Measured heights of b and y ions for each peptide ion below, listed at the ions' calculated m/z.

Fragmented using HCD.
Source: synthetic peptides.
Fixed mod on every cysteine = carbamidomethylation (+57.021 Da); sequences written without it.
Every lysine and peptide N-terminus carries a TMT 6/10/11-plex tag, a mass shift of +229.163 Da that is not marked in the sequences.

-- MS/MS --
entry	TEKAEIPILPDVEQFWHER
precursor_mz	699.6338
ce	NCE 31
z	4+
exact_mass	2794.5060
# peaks
(175.119 5) [y1],(221.114 2) [y3^2],(304.162 6) [y2],(314.154 2) [y4^2],(387.688 2) [y5^2],(441.220 12) [y3],(444.781 2) [b4^2],(451.717 3) [y6^2]
(509.303 22) [b5^2],(516.238 3) [y7^2],(565.845 70) [b6^2],(614.371 13) [b7^2],(623.286 1) [y9^2],(627.300 16) [y4],(670.913 100) [b8^2],(671.812 36) [y10^2]
(727.455 86) [b9^2],(728.354 3) [y11^2],(774.368 17) [y5],(831.458 1) [b17^3],(833.495 22) [b11^2],(874.472 2) [b18^3],(883.029 5) [b12^2],(902.427 16) [y6]
(947.551 6) [b13^2],(1011.580 3) [b14^2],(1017.598 2) [b5],(1031.469 16) [y7],(1085.114 2) [b15^2],(1130.538 2) [y8],(1130.682 4) [b6],(1245.565 6) [y9]
(1342.617 31) [y10],(1453.903 2) [b9]

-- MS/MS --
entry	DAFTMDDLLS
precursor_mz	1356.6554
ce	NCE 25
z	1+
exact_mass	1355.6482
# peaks
(345.197 49) [b1],(416.234 36) [b2],(563.303 61) [b3],(664.350 49) [b4],(795.391 29) [b5],(910.418 74) [b6],(1025.445 100) [b7],(1138.529 52) [b8]
(1251.613 20) [b9]

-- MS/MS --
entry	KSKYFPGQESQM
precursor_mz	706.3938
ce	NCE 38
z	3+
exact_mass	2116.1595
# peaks
(150.058 29) [y1],(278.117 7) [y2],(294.218 6) [b1^2],(337.734 2) [b2^2],(365.149 6) [y3],(516.363 25) [b3^2],(587.428 14) [b1],(597.894 61) [b4^2]
(671.429 100) [b5^2],(674.460 2) [b2],(719.955 7) [b6^2],(748.466 36) [b7^2],(776.324 7) [y7],(812.495 50) [b8^2],(877.016 31) [b9^2],(920.532 10) [b10^2]
(984.562 3) [b11^2],(1031.718 2) [b3],(1194.781 3) [b4],(1341.850 4) [b5]

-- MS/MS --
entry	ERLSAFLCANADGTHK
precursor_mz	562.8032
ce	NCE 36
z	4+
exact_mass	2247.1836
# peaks
(257.171 82) [y2^2],(258.161 3) [b2^2],(307.695 14) [y3^2],(336.206 44) [y4^2],(358.219 2) [b4^2],(359.213 3) [b1],(376.276 100) [y1],(393.719 9) [y5^2]
(429.238 5) [y6^2],(467.271 22) [b6^2],(486.259 5) [y7^2],(513.335 50) [y2],(521.778 4) [y8^2],(523.813 38) [b7^2],(601.793 5) [y9^2],(603.829 44) [b8^2]
(614.382 11) [y3],(624.979 2) [b15^3],(639.347 33) [b9^2],(658.335 5) [y10^2],(671.404 21) [y4],(696.369 54) [b10^2],(731.887 14) [b11^2],(786.431 17) [y5]
(789.401 58) [b12^2],(817.912 17) [b13^2],(857.468 5) [y6],(868.435 8) [b14^2],(933.536 7) [b6],(1046.620 8) [b7],(1277.687 2) [b9]

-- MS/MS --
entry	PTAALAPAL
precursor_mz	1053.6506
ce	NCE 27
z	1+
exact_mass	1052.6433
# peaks
(300.192 1) [y3],(428.271 2) [b2],(499.308 7) [b3],(570.345 17) [b4],(683.429 38) [b5],(754.466 100) [b6],(851.519 1) [b7],(922.556 5) [b8]